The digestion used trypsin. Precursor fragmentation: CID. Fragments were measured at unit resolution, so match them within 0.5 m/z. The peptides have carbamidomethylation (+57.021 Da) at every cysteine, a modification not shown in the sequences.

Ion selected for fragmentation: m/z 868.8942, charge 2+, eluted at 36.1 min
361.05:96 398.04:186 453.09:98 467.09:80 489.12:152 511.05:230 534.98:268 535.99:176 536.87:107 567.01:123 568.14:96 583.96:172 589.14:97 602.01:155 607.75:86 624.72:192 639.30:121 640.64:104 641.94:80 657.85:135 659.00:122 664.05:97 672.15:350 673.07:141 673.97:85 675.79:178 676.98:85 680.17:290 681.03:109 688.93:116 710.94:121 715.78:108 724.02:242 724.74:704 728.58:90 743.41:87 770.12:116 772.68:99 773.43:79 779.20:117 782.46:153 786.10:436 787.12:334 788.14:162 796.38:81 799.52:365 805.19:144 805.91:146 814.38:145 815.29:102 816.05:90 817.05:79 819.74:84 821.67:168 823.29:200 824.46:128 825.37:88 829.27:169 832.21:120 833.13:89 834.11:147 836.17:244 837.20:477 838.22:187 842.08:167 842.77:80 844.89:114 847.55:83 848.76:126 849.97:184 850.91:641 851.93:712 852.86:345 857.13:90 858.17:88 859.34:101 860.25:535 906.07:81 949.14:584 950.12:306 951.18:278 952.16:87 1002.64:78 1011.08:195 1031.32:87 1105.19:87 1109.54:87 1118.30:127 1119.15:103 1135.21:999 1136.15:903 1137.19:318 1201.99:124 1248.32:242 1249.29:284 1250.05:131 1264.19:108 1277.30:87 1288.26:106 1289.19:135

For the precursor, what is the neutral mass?
1735.774 Da, the result of (m/z minus 1.00728) times 2.

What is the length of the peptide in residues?
A total of 14 residues.

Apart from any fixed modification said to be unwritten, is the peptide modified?
No reportable modification.

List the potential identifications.
SSDAQIWYNHCTVR, confident

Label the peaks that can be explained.
534.98 = y4, 583.96 = b6-H2O, 602.01 = b6, 624.72 = y9^2, 672.15 = y5, 673.07 = y5 M+1, 724.74 = y11^2, 770.12 = b7-H2O, 786.10 = y6, 949.14 = y7, 950.12 = y7 M+1, 1135.21 = y8, 1136.15 = y8 M+1, 1248.32 = y9